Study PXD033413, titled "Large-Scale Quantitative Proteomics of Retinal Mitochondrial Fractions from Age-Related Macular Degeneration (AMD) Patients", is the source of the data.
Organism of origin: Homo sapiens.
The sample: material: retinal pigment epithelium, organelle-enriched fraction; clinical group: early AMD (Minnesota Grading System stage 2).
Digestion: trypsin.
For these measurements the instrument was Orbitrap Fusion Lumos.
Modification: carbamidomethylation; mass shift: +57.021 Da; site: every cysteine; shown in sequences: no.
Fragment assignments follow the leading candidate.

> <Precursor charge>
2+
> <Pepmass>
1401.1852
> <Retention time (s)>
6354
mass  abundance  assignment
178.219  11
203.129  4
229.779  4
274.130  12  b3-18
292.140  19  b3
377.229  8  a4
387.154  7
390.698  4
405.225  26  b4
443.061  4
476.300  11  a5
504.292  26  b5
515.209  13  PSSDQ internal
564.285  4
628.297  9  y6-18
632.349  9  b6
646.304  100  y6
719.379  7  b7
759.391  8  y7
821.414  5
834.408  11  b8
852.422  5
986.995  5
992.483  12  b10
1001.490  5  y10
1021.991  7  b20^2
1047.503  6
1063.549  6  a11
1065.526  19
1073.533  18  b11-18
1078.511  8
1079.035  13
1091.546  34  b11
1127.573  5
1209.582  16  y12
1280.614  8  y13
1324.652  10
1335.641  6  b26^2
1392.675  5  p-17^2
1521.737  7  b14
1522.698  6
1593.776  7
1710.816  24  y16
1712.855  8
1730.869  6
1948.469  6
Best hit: GPHLVQSDGTVPFWAHAGNAIPSSDQI
Estimated probability: 99%
Modified residues: none
Elemental formula: C125H185N35O39
Share of listed intensity explained: 73%
Cleavages seen: 14 of 26
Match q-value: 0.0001
Measured neutral mass: 2800.356 Da
Peptide ends: one end was not made by the enzyme
Stretches of unproven order: G1-H3, G9-T10, P12-W14, H16-A17, G18-A20, P22-Q26